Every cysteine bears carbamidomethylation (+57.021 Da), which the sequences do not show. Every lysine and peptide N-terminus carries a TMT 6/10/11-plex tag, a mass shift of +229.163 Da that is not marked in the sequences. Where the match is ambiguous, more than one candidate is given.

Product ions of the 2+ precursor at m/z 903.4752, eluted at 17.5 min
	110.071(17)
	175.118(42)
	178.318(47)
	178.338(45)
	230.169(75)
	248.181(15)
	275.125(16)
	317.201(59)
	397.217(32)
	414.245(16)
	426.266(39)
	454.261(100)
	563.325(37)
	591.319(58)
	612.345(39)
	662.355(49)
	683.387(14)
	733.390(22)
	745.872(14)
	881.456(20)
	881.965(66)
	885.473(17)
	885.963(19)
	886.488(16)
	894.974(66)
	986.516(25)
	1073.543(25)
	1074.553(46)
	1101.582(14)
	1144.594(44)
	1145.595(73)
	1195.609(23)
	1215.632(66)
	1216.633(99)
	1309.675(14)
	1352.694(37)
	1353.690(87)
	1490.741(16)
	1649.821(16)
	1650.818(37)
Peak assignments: y1 +R (175.118) | y4 +PAA (414.245) | y6 +PT (612.345) | y7 +A (683.387) | y9 +TT (885.473) | y10 +T (986.516) | y11 +S (1073.543) | y12 +A (1144.594) | y13 +A (1215.632) | y14 +H (1352.694) | b1 +S (317.201) | b2 +H (454.261) | b3 +H (591.319) | b4 +A (662.355) | b5 +A (733.390) | y4-NH3 (397.217) | a2 (426.266) | a3 (563.325) | internal HH (275.125) | imm(H) (110.071) | whole tag (230.169)
Match: SHHAASTTTAPTPAAR
Confidence in the match: 99%
Modifications: only the fixed ones
Chemical formula: C73[13C]4H125N24[15N]O25
Theoretical neutral mass: 1804.9383 Da
Mass error: -1.4 ppm
Source protein: E3 ubiquitin-protein ligase HUWE1 (HUWE1, Q7Z6Z7)
Residues: 1084-1099
Measured neutral mass: 1804.936 Da

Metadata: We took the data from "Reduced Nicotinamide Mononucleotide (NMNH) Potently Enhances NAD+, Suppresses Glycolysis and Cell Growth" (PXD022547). Sample origin: Homo sapiens. Proteolysis was carried out with trypsin. MS2 spectra: HCD, acquired on Orbitrap Fusion Lumos.